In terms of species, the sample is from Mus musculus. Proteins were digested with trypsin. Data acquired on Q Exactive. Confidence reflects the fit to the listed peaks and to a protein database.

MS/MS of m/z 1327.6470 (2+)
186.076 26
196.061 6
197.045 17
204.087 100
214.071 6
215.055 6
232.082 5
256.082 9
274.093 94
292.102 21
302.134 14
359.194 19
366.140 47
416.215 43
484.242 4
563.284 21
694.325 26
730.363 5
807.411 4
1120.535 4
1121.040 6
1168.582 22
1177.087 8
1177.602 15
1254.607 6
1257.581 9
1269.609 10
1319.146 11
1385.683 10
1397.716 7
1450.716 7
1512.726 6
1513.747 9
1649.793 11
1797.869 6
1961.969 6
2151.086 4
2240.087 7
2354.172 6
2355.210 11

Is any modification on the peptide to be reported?
The answer is no.

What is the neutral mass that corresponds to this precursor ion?
Neutral mass: 2653.279 Da; formula: (m/z − 1.00728) × 2.

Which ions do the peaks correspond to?
416.22 [y4], 694.33 [y6], 1168.58 [y10], 563.28 [y5], 359.19 [y3], 302.13 [b3], 1319.15 [precursor-NH3^2], 1649.79 [y14], 1269.61 [y11], 1385.68 [b12], 1257.58 [b11], 1177.09 [y20^2], 2240.09 [y19], 1397.72 [y12], 1512.73 [y13], 1254.61 [b22^2], 1121.04 [y19^2 iso1], 730.36 [b7], 484.24 [b5-H2O], 807.41 [y7], 1120.54 [y19^2]

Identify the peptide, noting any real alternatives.
TAELSLDQFHDKTPYTIMFGPDK (confidence 99%)

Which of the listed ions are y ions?
y3, y4, y5, y6, y7, y10, y11, y12, y13, y14, y19 and y20.